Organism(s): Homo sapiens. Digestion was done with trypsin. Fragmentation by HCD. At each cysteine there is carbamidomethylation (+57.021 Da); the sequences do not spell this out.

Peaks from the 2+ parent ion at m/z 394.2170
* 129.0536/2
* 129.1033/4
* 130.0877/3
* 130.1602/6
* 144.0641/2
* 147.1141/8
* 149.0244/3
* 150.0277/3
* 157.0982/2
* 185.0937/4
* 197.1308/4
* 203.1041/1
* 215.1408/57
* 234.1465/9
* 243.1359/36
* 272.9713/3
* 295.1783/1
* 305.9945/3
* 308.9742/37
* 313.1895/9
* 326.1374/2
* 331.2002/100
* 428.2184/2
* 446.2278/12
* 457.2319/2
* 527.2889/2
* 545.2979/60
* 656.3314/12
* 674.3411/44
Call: LEVDPSK - 90%; else IEVDPSK - 10%
Molecular formula: C34H58N8O13 | Theoretical neutral mass: 786.4123 Da | Precursor error: +9.0 ppm | Explained intensity: 84% | Cleavages seen: 6 of 6 | Observed mass: 786.419 Da
Peak labels under the best match:
y1-H2O	129.1033
y1-NH3	130.0877
y1	147.1141
int(PS-CO)	157.0982
int(PS)	185.0937
a2	215.1408
y2	234.1465
b2	243.1359
y3-H2O	313.1895
y3	331.2002
y4-H2O	428.2184
y4	446.2278
b4	457.2319
y5-H2O	527.2889
y5	545.2979
y6-H2O	656.3314
y6	674.3411